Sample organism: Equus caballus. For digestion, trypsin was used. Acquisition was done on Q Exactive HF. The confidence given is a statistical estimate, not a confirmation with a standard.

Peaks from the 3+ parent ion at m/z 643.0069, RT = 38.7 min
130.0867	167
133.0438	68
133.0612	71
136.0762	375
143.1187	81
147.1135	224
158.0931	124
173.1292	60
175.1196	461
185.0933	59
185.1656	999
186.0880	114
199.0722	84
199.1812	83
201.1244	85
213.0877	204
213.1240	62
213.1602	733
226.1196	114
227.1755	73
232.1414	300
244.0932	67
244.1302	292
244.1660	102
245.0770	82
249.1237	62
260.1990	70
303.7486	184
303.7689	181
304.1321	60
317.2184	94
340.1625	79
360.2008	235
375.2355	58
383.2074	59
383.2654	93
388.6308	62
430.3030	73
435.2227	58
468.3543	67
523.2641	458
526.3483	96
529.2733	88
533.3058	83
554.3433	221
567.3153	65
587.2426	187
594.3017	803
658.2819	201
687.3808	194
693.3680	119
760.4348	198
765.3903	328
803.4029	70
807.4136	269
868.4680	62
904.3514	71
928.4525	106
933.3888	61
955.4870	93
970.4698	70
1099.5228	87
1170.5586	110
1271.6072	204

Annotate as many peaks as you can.
y1	175.1196
y3	360.2008
y4	523.2641
y5	594.3017
y6	693.3680
y7	807.4136
y8	970.4698
y9	1099.5228
y10	1170.5586
y11	1271.6072
b2	213.1602
y1-17	158.0931
a2	185.1656
int VT-28	173.1292
int GQ	186.0880
int VT	201.1244
int DK	244.1302
imm(Y)	136.0762

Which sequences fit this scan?
VLVTDKTAEYNVAYGQR (almost certain, 99%)

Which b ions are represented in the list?
b2.

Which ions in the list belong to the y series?
y1, y3, y4, y5, y6, y7, y8, y9, y10 and y11.

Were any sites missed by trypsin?
1 in total, after K6.